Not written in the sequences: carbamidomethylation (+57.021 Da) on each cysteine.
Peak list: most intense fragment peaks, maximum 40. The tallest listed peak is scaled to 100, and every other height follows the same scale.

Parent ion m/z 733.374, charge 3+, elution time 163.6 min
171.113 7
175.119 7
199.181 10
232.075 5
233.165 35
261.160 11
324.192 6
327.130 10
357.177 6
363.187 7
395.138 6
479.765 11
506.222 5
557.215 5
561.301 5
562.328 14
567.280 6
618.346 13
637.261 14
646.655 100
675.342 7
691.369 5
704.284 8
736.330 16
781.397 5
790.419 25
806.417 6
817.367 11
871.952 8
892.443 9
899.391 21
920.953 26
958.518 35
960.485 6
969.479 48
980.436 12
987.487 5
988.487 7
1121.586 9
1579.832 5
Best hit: IFPGGDTEFLYPKDGVVSEK
ID confidence: high, 90%
Modified residues: none
Elemental formula: C102H152N22O32
Explained intensity: 61%
Neutral mass: 2197.100 Da
Labelled peaks:
171.113 7 unknown
175.119 7 unknown
199.181 10 unknown
232.075 5 unknown
233.165 35 a2+
261.160 11 b2+
324.192 6 unknown
327.130 10 int PGGD
357.177 6 unknown
363.187 7 y3+
395.138 6 unknown
479.765 11 y9++
506.222 5 unknown
557.215 5 unknown
561.301 5 y10++
562.328 14 unknown
567.280 6 unknown
618.346 13 y6+
637.261 14 unknown
646.655 100 y18+++
675.342 7 unknown
691.369 5 y12++
704.284 8 unknown
736.330 16 unknown
781.397 5 unknown
790.419 25 unknown
806.417 6 y14++
817.367 11 b8+
871.952 8 unknown
892.443 9 y16++
899.391 21 unknown
920.953 26 y17++
958.518 35 y9+
960.485 6 unknown
969.479 48 y18++
980.436 12 unknown
987.487 5 unknown
988.487 7 unknown
1121.586 9 y10+
1579.832 5 unknown

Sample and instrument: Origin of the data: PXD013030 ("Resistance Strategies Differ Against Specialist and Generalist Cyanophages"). The protease used was trypsin. Acquisition: HCD on Q Exactive.